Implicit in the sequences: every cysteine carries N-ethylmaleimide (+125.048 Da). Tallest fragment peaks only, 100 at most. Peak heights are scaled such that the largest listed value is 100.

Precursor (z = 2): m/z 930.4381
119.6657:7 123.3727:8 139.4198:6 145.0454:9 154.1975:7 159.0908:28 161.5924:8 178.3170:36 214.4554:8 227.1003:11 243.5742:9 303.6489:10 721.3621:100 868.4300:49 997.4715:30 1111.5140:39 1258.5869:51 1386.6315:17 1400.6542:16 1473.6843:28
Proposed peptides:
1. LSWSQFNEFPNTSFR 0.99
Chemical formula: C86H118N22O25
Cleavages seen: 7 of 14
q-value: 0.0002
Precursor neutral mass: 1858.862 Da
Peak annotations: 159.0908 = immonium W, 721.3621 = y6, 868.4300 = y7, 997.4715 = y8, 1111.5140 = y9, 1258.5869 = y10, 1386.6315 = y11, 1473.6843 = y12

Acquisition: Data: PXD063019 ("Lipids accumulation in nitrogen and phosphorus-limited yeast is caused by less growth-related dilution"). The study covers Yarrowia lipolytica and Rhodotorula toruloides. The sample: strain: IFO0880; material: cells; method: label-free data-dependent acquisition, Orbitrap Fusion Lumos. Proteolysis was carried out with trypsin. Precursors were fragmented using HCD.